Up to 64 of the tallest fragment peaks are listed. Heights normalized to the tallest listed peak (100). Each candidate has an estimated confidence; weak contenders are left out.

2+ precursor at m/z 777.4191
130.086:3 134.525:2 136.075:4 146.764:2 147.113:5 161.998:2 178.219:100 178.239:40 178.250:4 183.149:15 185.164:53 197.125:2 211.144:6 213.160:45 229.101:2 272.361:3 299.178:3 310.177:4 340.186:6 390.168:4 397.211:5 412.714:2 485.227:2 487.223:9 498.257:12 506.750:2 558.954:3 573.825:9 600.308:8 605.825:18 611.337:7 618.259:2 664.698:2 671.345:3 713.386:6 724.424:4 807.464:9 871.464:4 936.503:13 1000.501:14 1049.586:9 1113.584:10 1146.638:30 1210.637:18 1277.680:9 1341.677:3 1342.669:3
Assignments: 147.113 y1 +K | 310.177 y2 +Y | 397.211 y3 +S | 498.257 y4 +T | 611.337 y5 +L | 724.424 y6 +I | 871.464 y7 +M(+15.99) | 1000.501 y8 +E | 1113.584 y9 +L | 1210.637 y10 +P | 605.825 y10²⁺ | 1341.677 y11 +M | 671.345 y11²⁺ | 213.160 b2 +VI | 130.086 y1-NH3 | 807.464 y7-CH4SO | 936.503 y8-CH4SO | 1049.586 y9-CH4SO | 1146.638 y10-CH4SO | 573.825 y10-CH4SO²⁺ | 1277.680 y11-CH4SO | 185.164 a2 | 183.149 PL-CO internal | 211.144 PL internal | 229.101 MP internal | 340.186 PLE internal | 390.168 LEM(+15.99) internal | 487.223 PLEM(+15.99) internal | 600.308 PLEM(+15.99)I internal | 713.386 PLEM(+15.99)IL internal | 136.075 immonium Y | 1342.669 y11 13C
Possible peptides: {"VIMPLEM(+15.99)ILTSYK": "99%"}
Modified residues: oxidation on M7 | Calculated monoisotopic mass: 1552.8245 Da | Precursor error: -0.5 ppm | Matched intensity: 67% | Bonds covered: 11 of 12 | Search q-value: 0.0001 | Residues the ladder does not order: V1-I2

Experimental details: Taxonomy: Arabidopsis thaliana. Sample details: strain: Col-0; method: IP-MS, 140 min gradient, Orbitrap. Digestion of the proteins employed trypsin. Spectra were acquired by HCD fragmentation.